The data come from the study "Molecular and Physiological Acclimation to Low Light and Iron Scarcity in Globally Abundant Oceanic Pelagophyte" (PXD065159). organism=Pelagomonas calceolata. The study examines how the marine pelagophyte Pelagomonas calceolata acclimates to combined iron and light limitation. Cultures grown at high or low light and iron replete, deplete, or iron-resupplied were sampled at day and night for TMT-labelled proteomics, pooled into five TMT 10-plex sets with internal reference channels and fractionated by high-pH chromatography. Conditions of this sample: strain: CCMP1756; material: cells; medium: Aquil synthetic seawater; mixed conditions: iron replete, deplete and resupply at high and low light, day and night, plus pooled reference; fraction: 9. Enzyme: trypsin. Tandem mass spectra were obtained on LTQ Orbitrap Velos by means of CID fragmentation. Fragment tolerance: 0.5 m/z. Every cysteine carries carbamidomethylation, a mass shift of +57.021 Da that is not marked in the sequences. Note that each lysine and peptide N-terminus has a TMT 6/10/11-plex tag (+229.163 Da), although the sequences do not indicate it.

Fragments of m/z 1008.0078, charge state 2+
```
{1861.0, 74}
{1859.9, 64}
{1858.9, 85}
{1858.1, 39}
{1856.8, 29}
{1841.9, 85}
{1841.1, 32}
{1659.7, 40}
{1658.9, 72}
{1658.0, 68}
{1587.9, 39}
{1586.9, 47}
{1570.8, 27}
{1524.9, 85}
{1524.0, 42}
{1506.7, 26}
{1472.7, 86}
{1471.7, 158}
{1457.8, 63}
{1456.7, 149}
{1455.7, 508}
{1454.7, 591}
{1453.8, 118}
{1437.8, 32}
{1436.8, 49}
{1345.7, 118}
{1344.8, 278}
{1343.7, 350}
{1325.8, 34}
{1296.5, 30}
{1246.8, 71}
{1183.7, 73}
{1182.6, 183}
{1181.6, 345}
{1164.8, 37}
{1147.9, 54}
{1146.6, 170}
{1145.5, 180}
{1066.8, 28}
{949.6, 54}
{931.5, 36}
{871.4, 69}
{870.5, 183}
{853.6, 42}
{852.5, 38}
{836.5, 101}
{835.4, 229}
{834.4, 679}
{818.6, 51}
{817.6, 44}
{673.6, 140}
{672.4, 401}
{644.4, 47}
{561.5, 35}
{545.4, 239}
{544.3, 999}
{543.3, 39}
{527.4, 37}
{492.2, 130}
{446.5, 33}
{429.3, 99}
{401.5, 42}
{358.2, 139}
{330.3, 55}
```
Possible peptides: {"QADQPTPVDNVESVMR": "firm, 99%"}
Modifications: only the fixed ones | Elemental formula: C81[13C]4H140N23[15N]O30S | Theoretical neutral mass: 2013.9992 Da | Mass error: +0.9 ppm | Cleavages seen: 8 of 15 | Source protein: Mitochondrial import receptor subunit TOM70 (PECAL_1P30050, A0A8J2SF76) | Organism: Pelagomonas calceolata | Precursor neutral mass: 2014.001 Da | Order taken from the database: P5-T6, P7-V8, N10-E12, S13-R16
Peaks accounted for:
330.3  a1
358.2  b1
429.3  b2
492.2  y4
544.3  b3
545.4  b3 iso1
644.4  a4
672.4  b4
834.4  y7
835.4  y7 iso1
852.5  b6-H2O
870.5  b6
871.4  b6 iso1
931.5  y8-H2O
949.6  b7-H2O
1066.8  b8
1145.5  y10
1181.6  b9
1182.6  b9 iso1
1325.8  y12-H2O
1343.7  y12
1344.8  y12 iso1
1453.8  y13-H2O
1454.7  y13-NH3
1455.7  y13-NH3 iso1
1471.7  y13
1472.7  y13 iso1
1506.7  b12-NH3